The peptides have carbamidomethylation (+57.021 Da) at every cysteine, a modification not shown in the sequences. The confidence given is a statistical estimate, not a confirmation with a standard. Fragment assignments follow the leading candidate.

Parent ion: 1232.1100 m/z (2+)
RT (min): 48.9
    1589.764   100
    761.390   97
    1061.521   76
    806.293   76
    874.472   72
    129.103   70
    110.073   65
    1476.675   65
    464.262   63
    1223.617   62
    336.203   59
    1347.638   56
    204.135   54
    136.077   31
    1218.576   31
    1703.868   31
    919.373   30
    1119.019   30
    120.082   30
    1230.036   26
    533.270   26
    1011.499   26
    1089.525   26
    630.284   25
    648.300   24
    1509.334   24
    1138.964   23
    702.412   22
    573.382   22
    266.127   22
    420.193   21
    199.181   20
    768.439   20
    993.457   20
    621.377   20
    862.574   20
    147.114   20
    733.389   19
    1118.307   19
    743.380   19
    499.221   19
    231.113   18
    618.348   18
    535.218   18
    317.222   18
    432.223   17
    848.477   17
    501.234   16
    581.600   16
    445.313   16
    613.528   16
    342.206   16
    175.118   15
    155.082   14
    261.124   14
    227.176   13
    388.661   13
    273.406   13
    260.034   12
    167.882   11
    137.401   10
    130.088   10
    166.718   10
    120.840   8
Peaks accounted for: {"147.114": "y1+ +K", "204.135": "y2+ +G", "317.222": "y3+ +I", "445.313": "y4+ +K", "573.382": "y5+ +Q", "702.412": "y6+ +E", "1089.525": "y9+ +EEE", "1218.576": "y10+ +E", "1347.638": "y11+ +E", "1476.675": "y12+ +E", "1589.764": "y13+ +L", "1061.521": "y19++", "1119.019": "y20++ +D", "227.176": "b2+ +II", "342.206": "b3+ +D", "761.390": "b8+", "874.472": "b9+ +I", "129.103": "y1-H2O+", "130.088": "y1-NH3+", "743.380": "b8-H2O+", "199.181": "a2+", "733.389": "a8+", "1223.617": "precursor-NH3++", "120.082": "imm. F"}
First choice: IIDTGGGFILEEEEEEEQKIGK (0.99)
Modified residues: none; Chemical formula: C107H171N25O41; Monoisotopic mass: 2462.2064 Da; Error: -0.4 ppm; Organism: Homo sapiens; Order taken from the database: T4-F8

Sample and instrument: Biological source: Homo sapiens. Proteolysis was carried out with trypsin. Fragmentation = HCD.